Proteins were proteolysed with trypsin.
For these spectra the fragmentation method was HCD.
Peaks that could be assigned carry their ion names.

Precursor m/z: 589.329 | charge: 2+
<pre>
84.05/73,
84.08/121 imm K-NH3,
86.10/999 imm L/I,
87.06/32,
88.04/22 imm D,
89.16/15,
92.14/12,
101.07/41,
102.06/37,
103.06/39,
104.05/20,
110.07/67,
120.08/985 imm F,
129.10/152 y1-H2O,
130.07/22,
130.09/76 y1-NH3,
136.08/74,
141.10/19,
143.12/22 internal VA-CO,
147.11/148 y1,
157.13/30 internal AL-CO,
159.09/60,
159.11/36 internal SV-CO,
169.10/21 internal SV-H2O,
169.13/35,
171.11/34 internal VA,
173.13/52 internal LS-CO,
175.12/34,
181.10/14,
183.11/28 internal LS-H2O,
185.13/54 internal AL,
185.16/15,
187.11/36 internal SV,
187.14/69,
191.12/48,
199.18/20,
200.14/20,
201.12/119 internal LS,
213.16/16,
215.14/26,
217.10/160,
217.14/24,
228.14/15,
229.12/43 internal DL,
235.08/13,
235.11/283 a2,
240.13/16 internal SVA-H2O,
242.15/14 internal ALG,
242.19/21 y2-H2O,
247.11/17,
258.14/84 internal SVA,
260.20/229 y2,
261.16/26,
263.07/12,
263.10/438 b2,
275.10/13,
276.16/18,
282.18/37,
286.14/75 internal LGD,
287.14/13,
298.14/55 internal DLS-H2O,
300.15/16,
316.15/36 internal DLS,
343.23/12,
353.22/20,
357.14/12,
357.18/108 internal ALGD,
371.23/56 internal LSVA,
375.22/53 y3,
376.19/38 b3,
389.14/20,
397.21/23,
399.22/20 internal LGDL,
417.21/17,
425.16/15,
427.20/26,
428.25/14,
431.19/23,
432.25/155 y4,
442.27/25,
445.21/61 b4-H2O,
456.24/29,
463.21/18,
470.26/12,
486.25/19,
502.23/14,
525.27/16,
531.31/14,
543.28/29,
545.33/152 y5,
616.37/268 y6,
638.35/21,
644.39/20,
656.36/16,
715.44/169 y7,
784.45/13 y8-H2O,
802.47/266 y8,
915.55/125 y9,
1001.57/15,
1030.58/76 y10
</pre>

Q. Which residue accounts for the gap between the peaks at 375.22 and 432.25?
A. The gap equals 57.03 and corresponds to glycine (G), which has a residue mass of 57.02.

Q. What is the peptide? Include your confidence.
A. FDLSVALGDLK
Certainty: very high

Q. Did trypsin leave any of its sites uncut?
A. Missed sites: 0.

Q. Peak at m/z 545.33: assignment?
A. Peak m/z 545.33 -> y5: the last 5 residues (LGDLK), charge 1+.

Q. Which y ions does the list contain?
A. y1, y2, y3, y4, y5, y6, y7, y8, y9 and y10.

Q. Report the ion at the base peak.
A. Ion imm L/I is the peak at m/z 86.10: the immonium ion of leucine or isoleucine.